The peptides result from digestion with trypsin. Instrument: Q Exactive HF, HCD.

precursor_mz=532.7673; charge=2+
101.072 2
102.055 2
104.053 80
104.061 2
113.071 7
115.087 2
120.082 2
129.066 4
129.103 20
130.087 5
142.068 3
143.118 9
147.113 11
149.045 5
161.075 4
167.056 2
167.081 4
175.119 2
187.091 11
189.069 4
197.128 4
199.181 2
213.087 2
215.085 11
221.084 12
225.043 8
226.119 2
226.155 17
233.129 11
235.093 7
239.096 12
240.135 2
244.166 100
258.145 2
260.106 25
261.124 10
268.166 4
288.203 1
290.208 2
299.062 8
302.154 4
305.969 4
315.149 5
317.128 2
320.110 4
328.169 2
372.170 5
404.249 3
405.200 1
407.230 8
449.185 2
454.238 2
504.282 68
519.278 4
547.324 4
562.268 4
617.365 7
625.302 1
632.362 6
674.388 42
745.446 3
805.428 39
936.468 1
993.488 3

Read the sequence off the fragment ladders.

The neutral mass of the precursor (m/z 532.7673, 2+) is 1063.520 Da.

y ions in order from the C-terminus, measured from water plus a proton (19.018):
y1 147.113: +128.095 = K
y2 244.166: +97.053 = P
y3 407.230: +163.064 = Y
y4 504.282: +97.052 = P
y5 617.365: +113.083 = L/I
y6 674.388: +57.023 = G
y7 805.428: +131.040 = M
y8 936.468: +131.040 = M
y9 993.488: +57.020 = G
Last y -> MH+ (whole peptide): 71.04 = A

The b series is read from the N-terminus and starts from a proton (1.007):
b(n) 129.066: +128.059 = maybe Q, or A + G; order not shown
b(n) 260.106: +131.040 = M

Matched peptide: AGMMGIPYPK. Calculated mass: 1063.519 Da. Telling L from I takes more than these masses.

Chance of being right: 0.99
Fragment ions: a2 (101.072), Imm-M (104.053), b2 (129.066), y1-H2O (129.103), y1-NH3 (130.087), y1 (147.113), internal GM-CO (161.075), internal GM (189.069), y2-H2O (226.155), internal PY-CO (233.129), y2 (244.166), b3 (260.106), internal PY (261.124), internal GIP (268.166), internal MGI (302.154), internal GMM (320.110), y3 (407.230), y4 (504.282), y5 (617.365), y6 (674.388), y7 (805.428), y8 (936.468), y9 (993.488)